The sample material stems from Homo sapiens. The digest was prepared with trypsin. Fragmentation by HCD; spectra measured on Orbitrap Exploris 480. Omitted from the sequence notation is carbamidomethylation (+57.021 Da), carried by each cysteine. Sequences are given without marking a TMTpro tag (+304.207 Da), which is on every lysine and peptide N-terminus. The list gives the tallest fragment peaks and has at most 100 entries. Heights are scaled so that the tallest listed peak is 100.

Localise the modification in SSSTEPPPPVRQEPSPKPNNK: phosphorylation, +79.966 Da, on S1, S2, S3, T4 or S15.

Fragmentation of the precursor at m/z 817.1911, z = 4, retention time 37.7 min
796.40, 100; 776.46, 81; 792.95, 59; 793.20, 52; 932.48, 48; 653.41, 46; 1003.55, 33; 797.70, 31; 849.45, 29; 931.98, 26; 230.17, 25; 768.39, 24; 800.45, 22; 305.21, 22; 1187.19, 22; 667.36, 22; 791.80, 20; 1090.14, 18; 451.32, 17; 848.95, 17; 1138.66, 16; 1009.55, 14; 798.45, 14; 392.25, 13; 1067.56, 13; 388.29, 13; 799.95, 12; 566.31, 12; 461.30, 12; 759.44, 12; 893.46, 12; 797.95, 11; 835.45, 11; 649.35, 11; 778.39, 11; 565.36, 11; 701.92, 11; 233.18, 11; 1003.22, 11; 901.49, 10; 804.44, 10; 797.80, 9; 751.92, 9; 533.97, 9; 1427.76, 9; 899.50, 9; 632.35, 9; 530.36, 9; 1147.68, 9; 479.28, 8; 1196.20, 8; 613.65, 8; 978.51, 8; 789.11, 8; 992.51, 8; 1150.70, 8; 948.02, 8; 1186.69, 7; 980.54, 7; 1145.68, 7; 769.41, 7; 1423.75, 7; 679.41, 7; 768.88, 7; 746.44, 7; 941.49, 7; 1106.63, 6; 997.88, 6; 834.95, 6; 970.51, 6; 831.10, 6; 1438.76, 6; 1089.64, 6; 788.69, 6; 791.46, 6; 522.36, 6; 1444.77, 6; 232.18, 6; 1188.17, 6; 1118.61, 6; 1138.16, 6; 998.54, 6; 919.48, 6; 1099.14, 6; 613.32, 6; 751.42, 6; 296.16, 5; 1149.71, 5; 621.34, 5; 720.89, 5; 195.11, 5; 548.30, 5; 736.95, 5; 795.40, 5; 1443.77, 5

Ion evidence (b4 at 667.36, b5 at 796.40 and b13++ at 848.95) fits S15, not T4. The modification must be on S15, not on S3, to fit b4 at 667.36, b5 at 796.40 and b13++ at 848.95. Modification at S15 explains b4 at 667.36, b5 at 796.40 and b13++ at 848.95; modification at S2 does not. S15 is the site: SSSTEPPPPVRQEPS(ph)PKPNNK.

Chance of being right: 0.99
Peak assignments: 305.21 (intact tag), 392.25 (b1), 451.32 (y1), 479.28 (b2), 548.30 (b3-H2O), 565.36 (y2), 566.31 (b3), 649.35 (b4-H2O), 653.41 (y6++), 667.36 (b4), 679.41 (y3), 776.46 (y4), 778.39 (b5-H2O), 796.40 (b5), 848.95 (b13++), 849.45 (b13++ 13C), 893.46 (b6), 931.98 (b15-H3PO4++), 932.48 (b15-H3PO4++ 13C), 1089.64 (y14-H3PO4++), 1138.16 (y15-H3PO4++), 1186.69 (y16-H3PO4++)